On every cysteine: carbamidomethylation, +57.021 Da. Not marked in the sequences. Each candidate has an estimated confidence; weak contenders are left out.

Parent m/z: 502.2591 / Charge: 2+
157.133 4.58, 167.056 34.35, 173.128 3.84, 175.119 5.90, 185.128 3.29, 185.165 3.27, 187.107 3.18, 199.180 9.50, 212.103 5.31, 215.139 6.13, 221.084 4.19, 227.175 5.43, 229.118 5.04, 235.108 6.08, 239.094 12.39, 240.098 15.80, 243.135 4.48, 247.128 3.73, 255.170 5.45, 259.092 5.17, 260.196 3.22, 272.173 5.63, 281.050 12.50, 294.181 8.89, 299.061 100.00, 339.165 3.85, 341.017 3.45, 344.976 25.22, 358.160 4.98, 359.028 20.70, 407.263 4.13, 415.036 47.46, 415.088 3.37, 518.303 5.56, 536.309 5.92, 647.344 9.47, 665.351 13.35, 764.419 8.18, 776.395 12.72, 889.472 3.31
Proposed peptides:
1. [Gln->pyro-Glu]-QQVEELFK [99%]
PTMs: cyclisation to pyroglutamate on the N-terminus; Calculated monoisotopic mass: 1002.5022 Da; Cleavages seen: 5 of 7; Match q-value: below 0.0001; Protein match: Uncharacterized protein aq_2063 (aq_2063, O67844); Position in protein: 9-16; Species: Aquifex aeolicus
Assignments: 212.103 a2; 240.098 b2; 294.181 y2; 339.165 b3; 407.263 y3; 536.309 y4; 647.344 y5-H2O; 665.351 y5; 764.419 y6

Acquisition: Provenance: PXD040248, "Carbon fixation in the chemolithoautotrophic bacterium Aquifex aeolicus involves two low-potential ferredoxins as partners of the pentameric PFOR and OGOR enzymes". Organism(s): Aquifex aeolicus. Sample details: strain: VF5; material: cells; medium: SME mineral medium with thiosulfate under H2/CO2; time: late exponential phase; extract: total protein extract (5% SDS), S-Trap digestion. Proteins were digested with trypsin. The spectra come from Q Exactive, and fragmentation was by HCD.